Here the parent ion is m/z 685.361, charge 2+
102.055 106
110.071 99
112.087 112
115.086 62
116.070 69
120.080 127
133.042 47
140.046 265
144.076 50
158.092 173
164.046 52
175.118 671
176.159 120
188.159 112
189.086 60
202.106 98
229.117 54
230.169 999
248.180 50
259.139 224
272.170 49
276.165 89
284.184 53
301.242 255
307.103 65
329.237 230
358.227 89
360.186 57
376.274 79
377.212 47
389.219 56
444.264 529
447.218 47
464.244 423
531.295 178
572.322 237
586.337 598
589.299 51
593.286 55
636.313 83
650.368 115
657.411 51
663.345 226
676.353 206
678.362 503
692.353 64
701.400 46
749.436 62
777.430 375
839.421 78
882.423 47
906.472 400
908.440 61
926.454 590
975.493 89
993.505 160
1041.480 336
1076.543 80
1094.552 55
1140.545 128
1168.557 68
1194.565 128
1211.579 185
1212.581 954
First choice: (+229.16)-VDSFVESTTR
ID confidence: 0.99
Mods: a TMT 6/10/11-plex tag on the N-terminus
Monoisotopic mass: 1368.7088 Da
Share of listed intensity explained: 64%
Cleavages seen: 9 of 9
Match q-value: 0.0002
Protein match: V-type proton ATPase subunit C (NEMVEDRAFT_v1g160000, A7RL79)
Species: Nematostella vectensis
Order taken from the database: none
Fragment matches:
102.055 106 immonium E
110.071 99 ?
112.087 112 immonium R-NH3
115.086 62 ?
116.070 69 ?
120.080 127 immonium F
133.042 47 ?
140.046 265 ?
144.076 50 ?
158.092 173 y1-NH3
164.046 52 ?
175.118 671 y1
176.159 120 ?
188.159 112 ?
189.086 60 internal ST
202.106 98 ?
229.117 54 internal VE
230.169 999 tag ion
248.180 50 ?
259.139 224 y2-NH3
272.170 49 ?
276.165 89 y2
284.184 53 ?
301.242 255 a1
307.103 65 ?
329.237 230 b1
358.227 89 ?
360.186 57 y3-NH3
376.274 79 ?
377.212 47 y3
389.219 56 ?
444.264 529 b2
447.218 47 y4-NH3
464.244 423 y4
531.295 178 b3
572.322 237 ?
586.337 598 ?
589.299 51 ?
593.286 55 y5
636.313 83 ?
650.368 115 a4
657.411 51 ?
663.345 226 ?
676.353 206 precursor-H2O^2
678.362 503 b4
692.353 64 y6
701.400 46 ?
749.436 62 a5
777.430 375 b5
839.421 78 y7
882.423 47 ?
906.472 400 b6
908.440 61 y8-H2O
926.454 590 y8
975.493 89 b7-H2O
993.505 160 b7
1041.480 336 y9
1076.543 80 b8-H2O
1094.552 55 b8
1140.545 128 ?
1168.557 68 ?
1194.565 128 ?
1211.579 185 ?
1212.581 954 ?

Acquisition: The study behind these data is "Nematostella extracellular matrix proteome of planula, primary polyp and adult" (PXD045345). Species of origin: Nematostella vectensis. Sample conditions: material: decellularized mesoglea (extracellular matrix). Digest: trypsin. Acquired on Q Exactive.